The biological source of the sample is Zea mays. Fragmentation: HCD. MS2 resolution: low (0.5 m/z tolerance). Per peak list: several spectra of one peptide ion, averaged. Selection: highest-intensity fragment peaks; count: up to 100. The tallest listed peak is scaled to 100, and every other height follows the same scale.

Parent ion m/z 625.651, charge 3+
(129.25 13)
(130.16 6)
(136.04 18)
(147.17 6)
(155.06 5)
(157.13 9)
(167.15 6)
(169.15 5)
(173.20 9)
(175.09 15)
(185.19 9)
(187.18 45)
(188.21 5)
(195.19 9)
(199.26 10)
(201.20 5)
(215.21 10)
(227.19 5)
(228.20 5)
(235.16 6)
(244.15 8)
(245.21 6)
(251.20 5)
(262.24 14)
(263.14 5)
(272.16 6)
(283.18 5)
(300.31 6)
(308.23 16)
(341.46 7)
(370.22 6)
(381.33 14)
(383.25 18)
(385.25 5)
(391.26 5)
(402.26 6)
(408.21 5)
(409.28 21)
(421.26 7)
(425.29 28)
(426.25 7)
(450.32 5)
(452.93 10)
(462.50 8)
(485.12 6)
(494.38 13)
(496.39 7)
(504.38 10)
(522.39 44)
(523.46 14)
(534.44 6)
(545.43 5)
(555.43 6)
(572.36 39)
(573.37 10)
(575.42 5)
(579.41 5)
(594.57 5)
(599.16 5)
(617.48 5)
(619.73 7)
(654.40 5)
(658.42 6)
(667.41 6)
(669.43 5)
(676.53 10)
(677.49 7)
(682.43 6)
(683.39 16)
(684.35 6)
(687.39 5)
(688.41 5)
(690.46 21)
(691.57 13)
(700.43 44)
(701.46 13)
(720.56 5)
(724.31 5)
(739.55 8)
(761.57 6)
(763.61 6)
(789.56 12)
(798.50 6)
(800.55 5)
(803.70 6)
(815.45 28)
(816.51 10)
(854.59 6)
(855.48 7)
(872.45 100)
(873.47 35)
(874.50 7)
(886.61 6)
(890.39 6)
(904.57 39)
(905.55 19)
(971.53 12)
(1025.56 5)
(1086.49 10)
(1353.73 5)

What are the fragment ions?
175.09 y_1; 262.24 y_2; 425.29 y_3; 572.36 y_4; 700.43 y_5; 815.45 y_6; 872.45 y_7; 971.53 y_8; 1086.49 y_9; 1353.73 y_12; 215.21 b_2; 272.16 b_3; 409.28 b_4; 522.39 b_5; 676.53 b_7; 789.56 b_8; 904.57 b_9; 452.93 b_9++; 157.13 y_1-H2O; 682.43 y_5-H2O; 683.39 y_5-NH3; 855.48 y_7-NH3; 391.26 b_4-H2O; 504.38 b_5-H2O; 658.42 b_7-H2O; 187.18 a_2; 381.33 a_4; 494.38 a_5; 244.15 a_3 or y_2-H2O; 136.04 Y immonium; 426.25 y_3 isotope; 523.46 b_5 isotope; 573.37 y_4 isotope; 684.35 y_5-NH3 isotope; 701.46 y_5 isotope; 816.51 y_6 isotope; 873.47 y_7 isotope; 905.55 b_9 isotope

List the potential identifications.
{"TIGHLPGLDVGDQFYSR": 0.99}

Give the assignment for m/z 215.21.
Peak m/z 215.21 -> b_2: the first 2 residues (TI), charge 1+.

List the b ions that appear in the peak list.
b2, b3, b4, b5, b7, b8 and b9.

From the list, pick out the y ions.
y1, y2, y3, y4, y5, y6, y7, y8, y9 and y12.